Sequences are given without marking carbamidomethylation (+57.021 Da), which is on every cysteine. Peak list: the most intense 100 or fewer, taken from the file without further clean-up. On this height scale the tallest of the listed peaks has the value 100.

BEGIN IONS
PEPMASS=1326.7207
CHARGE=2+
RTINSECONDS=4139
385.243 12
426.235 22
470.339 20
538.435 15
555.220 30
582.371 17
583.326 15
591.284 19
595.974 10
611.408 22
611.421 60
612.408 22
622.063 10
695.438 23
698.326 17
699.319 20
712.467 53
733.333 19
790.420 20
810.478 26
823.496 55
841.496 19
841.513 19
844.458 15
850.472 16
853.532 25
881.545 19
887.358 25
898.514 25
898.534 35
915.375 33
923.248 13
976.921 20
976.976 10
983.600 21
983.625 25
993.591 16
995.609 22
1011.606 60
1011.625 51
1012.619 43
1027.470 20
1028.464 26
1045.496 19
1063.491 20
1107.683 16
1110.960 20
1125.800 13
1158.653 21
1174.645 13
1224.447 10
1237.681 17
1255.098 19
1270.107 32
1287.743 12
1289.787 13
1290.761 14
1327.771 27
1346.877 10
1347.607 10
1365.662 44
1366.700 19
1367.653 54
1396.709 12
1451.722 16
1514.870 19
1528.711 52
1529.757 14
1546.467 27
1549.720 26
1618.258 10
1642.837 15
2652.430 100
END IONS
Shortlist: {"IASLILTEGLIYPQLLTDYQMEK": "90%"}
Modifications: none
Elemental formula: C122H198N26O37S
Theoretical neutral mass: 2651.4132 Da
Intensity explained: 24%
Backbone bonds with an ion: 10 of 22
Protein match: Uncharacterized protein (D1632_12115, A0A3M7L8M7)
Residues: 74-96
Neutral mass: 2651.427 Da
Stretches of unproven order: I1-L4, P13-L15, L16-D18, Y19-K23
What each peak is: y5 at 698.326 | y8 at 1027.470 | y11 at 1365.662 | y12 at 1528.711 | b4 at 385.243 | b6 at 611.408 | b7 at 712.467 | b8 at 841.496 | b9 at 898.534 | b10 at 1011.606 | b12 at 1287.743 | b8-H2O at 823.496 | b10-H2O at 993.591

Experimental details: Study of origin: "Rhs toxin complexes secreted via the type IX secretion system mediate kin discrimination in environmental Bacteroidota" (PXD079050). Derived from Chryseobacterium nematophagum. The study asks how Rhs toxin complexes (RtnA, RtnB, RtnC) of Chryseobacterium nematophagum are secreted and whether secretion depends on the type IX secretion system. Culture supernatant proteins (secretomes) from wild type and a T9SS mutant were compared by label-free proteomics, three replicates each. Recorded for this sample: material: culture supernatant (secreted proteins); time: overnight culture; extract: TCA precipitation. Protease: trypsin. Instrument of acquisition: timsTOF HT.